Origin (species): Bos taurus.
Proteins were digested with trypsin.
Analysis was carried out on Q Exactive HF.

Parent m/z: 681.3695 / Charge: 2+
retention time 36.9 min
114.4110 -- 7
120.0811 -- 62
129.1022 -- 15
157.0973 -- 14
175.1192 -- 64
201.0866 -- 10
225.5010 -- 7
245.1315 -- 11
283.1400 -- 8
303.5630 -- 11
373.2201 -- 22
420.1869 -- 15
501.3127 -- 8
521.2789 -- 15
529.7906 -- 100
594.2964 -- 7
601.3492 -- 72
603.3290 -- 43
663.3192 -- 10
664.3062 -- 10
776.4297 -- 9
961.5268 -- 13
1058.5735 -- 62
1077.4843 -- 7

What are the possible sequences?
GVFPGQQFKPTR
Conf.: 0.99

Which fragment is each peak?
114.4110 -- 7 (n/a)
120.0811 -- 62 (Imm-F)
129.1022 -- 15 (a2)
157.0973 -- 14 (b2)
175.1192 -- 64 (y1)
201.0866 -- 10 (n/a)
225.5010 -- 7 (n/a)
245.1315 -- 11 (n/a)
283.1400 -- 8 (internal-PGQ)
303.5630 -- 11 (n/a)
373.2201 -- 22 (y3)
420.1869 -- 15 (n/a)
501.3127 -- 8 (y4)
521.2789 -- 15 (y9-NH3^2+)
529.7906 -- 100 (y9^2+)
594.2964 -- 7 (n/a)
601.3492 -- 72 (n/a)
603.3290 -- 43 (y10^2+)
663.3192 -- 10 (n/a)
664.3062 -- 10 (n/a)
776.4297 -- 9 (n/a)
961.5268 -- 13 (y8)
1058.5735 -- 62 (y9)
1077.4843 -- 7 (n/a)

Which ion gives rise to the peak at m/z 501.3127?
The annotation at m/z 501.3127 is y4, which stands for the last 4 residues (KPTR), charge 1+.